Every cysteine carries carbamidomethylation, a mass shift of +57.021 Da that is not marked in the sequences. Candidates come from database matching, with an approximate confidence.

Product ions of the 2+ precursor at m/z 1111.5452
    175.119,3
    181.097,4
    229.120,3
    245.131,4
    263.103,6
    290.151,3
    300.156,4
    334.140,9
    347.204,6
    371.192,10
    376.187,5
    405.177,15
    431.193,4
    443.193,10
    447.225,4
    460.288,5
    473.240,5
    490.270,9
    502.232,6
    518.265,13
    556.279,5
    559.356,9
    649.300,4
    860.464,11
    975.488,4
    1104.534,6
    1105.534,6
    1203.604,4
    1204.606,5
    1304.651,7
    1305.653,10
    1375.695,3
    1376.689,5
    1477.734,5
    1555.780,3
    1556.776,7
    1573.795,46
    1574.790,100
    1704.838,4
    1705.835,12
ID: AAFDLMPTATVEDWDVIATR
Conf.: high, 99%
Calculated monoisotopic mass: 2221.0725 Da; Intensity explained: 56%; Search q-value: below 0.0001; Measured neutral mass: 2221.076 Da; Order not shown by the fragments: A1-F3, P7-T8, W14-D15, A18-T19
Fragment assignments:
175.12  y1
290.15  b3
334.14  internal AFD
347.20  y3
371.19  internal PTAT
376.19  internal FDL
405.18  b4
447.23  internal AFDL
460.29  y4
490.27  a5
518.27  b5
559.36  y5
649.30  b6
860.46  y7
975.49  y8
1104.53  y9
1105.53  y9 13C
1203.60  y10
1204.61  y10 13C
1304.65  y11
1305.65  y11 13C
1375.70  y12
1376.69  y12 13C
1555.78  y14-H2O
1556.78  y14-NH3
1573.80  y14
1704.84  y15

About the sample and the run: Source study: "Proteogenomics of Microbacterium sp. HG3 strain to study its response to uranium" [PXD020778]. Taxon: Microbacterium sp. Recorded for this sample: strain: HG3. The digesting enzyme was trypsin. Instrument used: Q Exactive HF.